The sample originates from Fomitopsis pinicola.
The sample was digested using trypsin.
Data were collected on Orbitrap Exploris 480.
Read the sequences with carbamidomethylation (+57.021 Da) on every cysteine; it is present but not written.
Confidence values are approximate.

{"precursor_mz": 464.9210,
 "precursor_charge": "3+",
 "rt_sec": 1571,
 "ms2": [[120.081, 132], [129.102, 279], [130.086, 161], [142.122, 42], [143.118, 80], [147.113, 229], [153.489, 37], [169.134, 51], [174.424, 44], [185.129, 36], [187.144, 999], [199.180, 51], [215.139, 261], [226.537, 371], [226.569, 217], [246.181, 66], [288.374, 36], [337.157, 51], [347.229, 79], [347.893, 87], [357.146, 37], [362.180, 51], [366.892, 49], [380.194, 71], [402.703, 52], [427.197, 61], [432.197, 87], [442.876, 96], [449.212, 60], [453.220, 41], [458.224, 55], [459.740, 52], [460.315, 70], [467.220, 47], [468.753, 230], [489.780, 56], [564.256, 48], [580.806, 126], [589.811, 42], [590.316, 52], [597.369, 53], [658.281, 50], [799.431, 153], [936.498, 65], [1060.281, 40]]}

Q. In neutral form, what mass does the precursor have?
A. It comes to 1391.741 Da, via (m/z − 1.00728) × 3.

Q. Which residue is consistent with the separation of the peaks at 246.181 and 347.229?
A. That is a gap of 101.048, so it matches threonine (T) (residue mass 101.048).

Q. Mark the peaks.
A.
m/z 129.102: y1-H2O
m/z 130.086: y1-NH3
m/z 147.113: y1
m/z 187.144: a2
m/z 215.139: b2
m/z 246.181: y2
m/z 347.229: y3
m/z 362.180: ELH-H2O internal
m/z 380.194: ELH internal
m/z 458.224: b8-H2O^2
m/z 459.740: y8-H2O^2
m/z 460.315: y4
m/z 467.220: b8^2
m/z 468.753: y8^2
m/z 580.806: y10-H2O^2
m/z 589.811: y10^2
m/z 590.316: y10^2 M+1
m/z 597.369: y5
m/z 799.431: y7
m/z 936.498: y8

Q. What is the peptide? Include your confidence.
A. TIELHSDHLTVK
Match probability: 99%

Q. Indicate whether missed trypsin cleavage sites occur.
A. None present.

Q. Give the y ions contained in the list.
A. y1, y2, y3, y4, y5, y7, y8 and y10.